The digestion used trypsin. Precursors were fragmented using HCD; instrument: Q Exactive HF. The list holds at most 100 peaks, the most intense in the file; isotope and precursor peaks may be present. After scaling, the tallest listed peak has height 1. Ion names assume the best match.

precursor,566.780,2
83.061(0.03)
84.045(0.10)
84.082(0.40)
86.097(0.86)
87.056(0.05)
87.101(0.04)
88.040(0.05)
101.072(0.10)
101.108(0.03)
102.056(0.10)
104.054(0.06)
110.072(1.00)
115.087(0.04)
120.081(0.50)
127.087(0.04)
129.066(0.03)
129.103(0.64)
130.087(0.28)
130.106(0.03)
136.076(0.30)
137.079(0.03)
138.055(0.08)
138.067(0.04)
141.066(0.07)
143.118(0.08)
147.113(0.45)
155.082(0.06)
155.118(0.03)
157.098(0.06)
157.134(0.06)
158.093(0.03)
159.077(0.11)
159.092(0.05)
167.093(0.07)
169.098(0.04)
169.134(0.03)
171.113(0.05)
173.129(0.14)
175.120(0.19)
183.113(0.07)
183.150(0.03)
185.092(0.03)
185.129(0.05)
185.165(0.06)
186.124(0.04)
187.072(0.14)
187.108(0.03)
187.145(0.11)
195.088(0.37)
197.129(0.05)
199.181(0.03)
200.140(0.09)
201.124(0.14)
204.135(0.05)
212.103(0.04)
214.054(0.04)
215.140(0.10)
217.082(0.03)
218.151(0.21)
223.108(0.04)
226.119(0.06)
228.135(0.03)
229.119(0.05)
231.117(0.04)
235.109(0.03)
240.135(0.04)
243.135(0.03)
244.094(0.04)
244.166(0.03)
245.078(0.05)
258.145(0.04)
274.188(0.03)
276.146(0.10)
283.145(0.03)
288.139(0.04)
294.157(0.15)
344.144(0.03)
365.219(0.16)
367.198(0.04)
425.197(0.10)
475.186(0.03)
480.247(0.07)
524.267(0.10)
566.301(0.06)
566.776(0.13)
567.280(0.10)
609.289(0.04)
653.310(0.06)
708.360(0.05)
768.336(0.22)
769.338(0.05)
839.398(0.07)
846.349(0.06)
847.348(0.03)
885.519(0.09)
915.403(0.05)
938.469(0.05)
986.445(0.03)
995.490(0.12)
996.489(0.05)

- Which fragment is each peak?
  * 147.113 = y1
* 218.151 = y2
* 365.219 = y3
* 480.247 = y4
* 609.289 = y5
* 708.360 = y6
* 839.398 = y7
* 938.469 = y8
* 995.490 = y9
* 195.088 = b2
* 294.157 = b3
* 425.197 = b4
* 524.267 = b5
* 653.310 = b6
* 768.336 = b7
* 915.403 = b8
* 986.445 = b9
* 129.103 = y1-H2O
* 130.087 = y1-NH3
* 200.140 = y2-H2O
* 201.124 = y2-NH3
* 276.146 = b3-H2O
* 167.093 = a2
* 566.776 = p²⁺
* 157.098 = GV internal
* 217.082 = ED-CO internal
* 229.119 = VE internal
* 231.117 = VM internal
* 245.078 = ED internal
* 288.139 = GVM internal
* 344.144 = VED internal
* 475.186 = MVED internal
* 84.045 = immonium E-H2O
* 84.082 = immonium K-NH3
* 88.040 = immonium D
* 101.108 = immonium K
* 102.056 = immonium E
* 104.054 = immonium M
* 110.072 = immonium H
* 120.081 = immonium F
* 130.106 = y1-H2O iso1
* 567.280 = p²⁺ iso1
* 769.338 = b7 iso1
* 996.489 = y9 iso1

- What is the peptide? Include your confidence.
  HGVMVEDFAK
Match confidence: firm, 99%

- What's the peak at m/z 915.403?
  m/z 915.403 is assigned as b8, that is, the first 8 residues (HGVMVEDF), charge 1+.